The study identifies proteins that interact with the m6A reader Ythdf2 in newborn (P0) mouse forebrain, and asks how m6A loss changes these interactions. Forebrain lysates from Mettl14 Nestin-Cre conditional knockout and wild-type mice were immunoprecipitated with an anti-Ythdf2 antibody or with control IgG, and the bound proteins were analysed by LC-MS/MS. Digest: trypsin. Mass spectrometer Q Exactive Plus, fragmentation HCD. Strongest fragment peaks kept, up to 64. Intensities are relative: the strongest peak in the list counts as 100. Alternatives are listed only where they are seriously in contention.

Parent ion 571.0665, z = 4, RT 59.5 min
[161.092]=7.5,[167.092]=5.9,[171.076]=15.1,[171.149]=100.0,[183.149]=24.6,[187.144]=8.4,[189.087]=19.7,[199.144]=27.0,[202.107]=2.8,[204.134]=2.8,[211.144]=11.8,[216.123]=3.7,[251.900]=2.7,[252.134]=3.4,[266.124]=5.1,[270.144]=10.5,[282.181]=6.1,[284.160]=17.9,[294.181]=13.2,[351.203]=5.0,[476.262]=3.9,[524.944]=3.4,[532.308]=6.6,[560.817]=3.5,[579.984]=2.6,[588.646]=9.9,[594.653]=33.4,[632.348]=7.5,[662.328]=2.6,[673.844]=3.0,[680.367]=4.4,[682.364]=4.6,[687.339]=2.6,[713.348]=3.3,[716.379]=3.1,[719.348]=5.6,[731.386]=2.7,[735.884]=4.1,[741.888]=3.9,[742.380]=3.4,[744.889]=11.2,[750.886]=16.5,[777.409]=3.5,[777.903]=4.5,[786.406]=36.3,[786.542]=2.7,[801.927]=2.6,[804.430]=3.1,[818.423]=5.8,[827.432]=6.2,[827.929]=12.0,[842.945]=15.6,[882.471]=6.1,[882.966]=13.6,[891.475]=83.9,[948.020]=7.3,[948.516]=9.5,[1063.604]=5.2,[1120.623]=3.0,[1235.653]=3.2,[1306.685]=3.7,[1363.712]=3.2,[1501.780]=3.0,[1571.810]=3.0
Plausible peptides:
- VVSTLPIAHQD(cam)WLRGKEFK, 30%
- VVSTLPIAHQDWLRGKE(cam)FK, 25%
- VVSTLPIAHQDWLRGK(cam)EFK, 10%
- VVSTLPIAHQDWLRGKEFK(cam), 5%
Marked peaks (top candidate):
[161.092]=7.5 = int. ST-CO,[167.092]=5.9 = none,[171.076]=15.1 = int. ST-H2O,[171.149]=100.0 = a2,[183.149]=24.6 = int. LP-CO,[187.144]=8.4 = none,[189.087]=19.7 = int. ST,[199.144]=27.0 = b2,[202.107]=2.8 = none,[204.134]=2.8 = none,[211.144]=11.8 = int. LP,[216.123]=3.7 = none,[251.900]=2.7 = none,[252.134]=3.4 = none,[266.124]=5.1 = int. HQ,[270.144]=10.5 = none,[282.181]=6.1 = int. PIA,[284.160]=17.9 = none,[294.181]=13.2 = y2,[351.203]=5.0 = none,[476.262]=3.9 = none,[524.944]=3.4 = none,[532.308]=6.6 = y8²⁺,[560.817]=3.5 = none,[579.984]=2.6 = none,[588.646]=9.9 = none,[594.653]=33.4 = y14³⁺,[632.348]=7.5 = y15³⁺,[662.328]=2.6 = none,[673.844]=3.0 = y10-NH3²⁺,[680.367]=4.4 = none,[682.364]=4.6 = y10²⁺,[687.339]=2.6 = none,[713.348]=3.3 = none,[716.379]=3.1 = none,[719.348]=5.6 = int. PIAHQD(cam),[731.386]=2.7 = none,[735.884]=4.1 = none,[741.888]=3.9 = y11-H2O²⁺,[742.380]=3.4 = y11-NH3²⁺,[744.889]=11.2 = none,[750.886]=16.5 = y11²⁺,[777.409]=3.5 = y12-H2O²⁺,[777.903]=4.5 = none,[786.406]=36.3 = y12²⁺,[786.542]=2.7 = none,[801.927]=2.6 = none,[804.430]=3.1 = none,[818.423]=5.8 = none,[827.432]=6.2 = none,[827.929]=12.0 = none,[842.945]=15.6 = y13²⁺,[882.471]=6.1 = y14-H2O²⁺,[882.966]=13.6 = y14-NH3²⁺,[891.475]=83.9 = y14²⁺,[948.020]=7.3 = y15²⁺,[948.516]=9.5 = y15²⁺ iso1,[1063.604]=5.2 = y8,[1120.623]=3.0 = none,[1235.653]=3.2 = y9,[1306.685]=3.7 = none,[1363.712]=3.2 = y10,[1501.780]=3.0 = none,[1571.810]=3.0 = y12